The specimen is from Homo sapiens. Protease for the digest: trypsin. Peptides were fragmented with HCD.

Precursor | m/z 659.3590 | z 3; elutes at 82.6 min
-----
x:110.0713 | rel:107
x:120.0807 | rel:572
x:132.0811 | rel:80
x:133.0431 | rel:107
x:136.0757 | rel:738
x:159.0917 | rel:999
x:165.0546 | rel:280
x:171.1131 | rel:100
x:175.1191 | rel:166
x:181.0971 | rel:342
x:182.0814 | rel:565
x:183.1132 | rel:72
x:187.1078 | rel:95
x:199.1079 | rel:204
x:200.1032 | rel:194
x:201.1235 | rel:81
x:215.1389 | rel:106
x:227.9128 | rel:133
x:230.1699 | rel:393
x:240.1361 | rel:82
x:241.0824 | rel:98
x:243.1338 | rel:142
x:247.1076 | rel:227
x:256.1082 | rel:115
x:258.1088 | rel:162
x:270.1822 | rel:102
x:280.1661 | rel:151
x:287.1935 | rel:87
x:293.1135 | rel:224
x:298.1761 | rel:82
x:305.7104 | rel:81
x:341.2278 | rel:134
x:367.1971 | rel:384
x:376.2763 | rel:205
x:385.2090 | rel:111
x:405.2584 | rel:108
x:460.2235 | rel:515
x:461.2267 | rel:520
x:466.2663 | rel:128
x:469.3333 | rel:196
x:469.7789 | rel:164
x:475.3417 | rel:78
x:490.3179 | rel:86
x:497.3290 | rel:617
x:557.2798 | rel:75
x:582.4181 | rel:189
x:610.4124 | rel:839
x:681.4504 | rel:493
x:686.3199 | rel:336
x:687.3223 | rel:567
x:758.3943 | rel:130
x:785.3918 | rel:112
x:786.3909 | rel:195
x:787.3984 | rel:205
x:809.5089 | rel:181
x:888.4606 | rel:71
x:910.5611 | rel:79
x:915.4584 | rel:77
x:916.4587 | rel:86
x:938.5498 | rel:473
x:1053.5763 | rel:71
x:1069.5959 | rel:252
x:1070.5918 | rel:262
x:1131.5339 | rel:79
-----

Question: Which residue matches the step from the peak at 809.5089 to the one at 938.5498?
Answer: Measured gap 129.0409 versus residue mass 129.0426: a match to glutamate (E).

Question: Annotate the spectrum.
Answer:
182.0814  y1
287.1935  b1
497.3290  b3
610.4124  b4
681.4504  b5
809.5089  b6
938.5498  b7
1069.5959  b8
293.1135  y2-H2O
469.3333  a3
582.4181  a4
910.5611  a7
280.1661  internal PTV-H2O
298.1761  internal PTV
385.2090  internal PTVS
136.0757  immonium Y
230.1699  tag ion
1070.5918  b8 M+1

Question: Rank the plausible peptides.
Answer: (tmt)-GPLLAQEMPTVSVLEY, probability 0.99

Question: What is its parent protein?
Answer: Protein PAT1 homolog 1 (PATL1, Q86TB9), residues 137 to 152.